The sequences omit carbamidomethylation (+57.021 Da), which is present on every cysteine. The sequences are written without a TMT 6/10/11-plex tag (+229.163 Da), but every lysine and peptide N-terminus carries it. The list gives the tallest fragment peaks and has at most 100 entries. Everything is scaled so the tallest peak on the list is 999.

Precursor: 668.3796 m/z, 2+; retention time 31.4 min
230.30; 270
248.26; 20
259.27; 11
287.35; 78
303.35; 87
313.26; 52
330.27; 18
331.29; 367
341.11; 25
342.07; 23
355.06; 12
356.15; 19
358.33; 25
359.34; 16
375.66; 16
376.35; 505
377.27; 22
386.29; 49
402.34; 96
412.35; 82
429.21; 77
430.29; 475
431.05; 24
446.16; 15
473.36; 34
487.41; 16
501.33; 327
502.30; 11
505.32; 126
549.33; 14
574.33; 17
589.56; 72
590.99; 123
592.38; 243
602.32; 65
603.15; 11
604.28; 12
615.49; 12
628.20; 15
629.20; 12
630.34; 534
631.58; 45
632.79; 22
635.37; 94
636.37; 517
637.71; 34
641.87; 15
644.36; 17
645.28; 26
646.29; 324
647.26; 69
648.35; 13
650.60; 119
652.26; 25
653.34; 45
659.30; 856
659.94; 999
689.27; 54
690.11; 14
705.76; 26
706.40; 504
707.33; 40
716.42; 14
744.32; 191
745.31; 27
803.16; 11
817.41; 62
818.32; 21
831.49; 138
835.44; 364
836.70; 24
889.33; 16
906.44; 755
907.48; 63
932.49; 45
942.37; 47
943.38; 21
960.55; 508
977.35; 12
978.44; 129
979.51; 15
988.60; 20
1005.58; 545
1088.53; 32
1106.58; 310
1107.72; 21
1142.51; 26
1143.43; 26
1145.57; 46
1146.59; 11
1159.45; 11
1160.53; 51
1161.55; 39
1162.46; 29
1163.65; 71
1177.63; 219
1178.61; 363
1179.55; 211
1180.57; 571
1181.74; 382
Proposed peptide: TVAENSEK [0.99]
Mods: only the fixed ones; Error: -0.1 ppm; Matched intensity: 53%; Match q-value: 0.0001; Protein match: Rho GTPase-activating protein 21 (Arhgap21, Q6DFV3); Measured neutral mass: 1334.745 Da; Residues the ladder does not order: none
Matched peaks: a1 at 303.35; b1 at 331.29; y1-H2O at 358.33; y1 at 376.35; y1 M+1 at 377.27; a2 at 402.34; b2-H2O at 412.35; b2 at 430.29; a3 at 473.36; b3 at 501.33; b3 M+1 at 502.30; y2 at 505.32; y3 at 592.38; b4 at 630.34; parent-H2O²⁺ at 659.30; y4 at 706.40; y4 M+1 at 707.33; b5 at 744.32; b5 M+1 at 745.31; y5-H2O at 817.41; b6 at 831.49; y5 at 835.44; y6 at 906.44; y6 M+1 at 907.48; a7 at 932.49; b7 at 960.55; y7 at 1005.58

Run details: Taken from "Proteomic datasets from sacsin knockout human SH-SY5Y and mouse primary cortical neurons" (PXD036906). Sample: Mus musculus. Digested with trypsin. Fragmentation = CID. The fragment scans are low resolution (about ±0.5 m/z).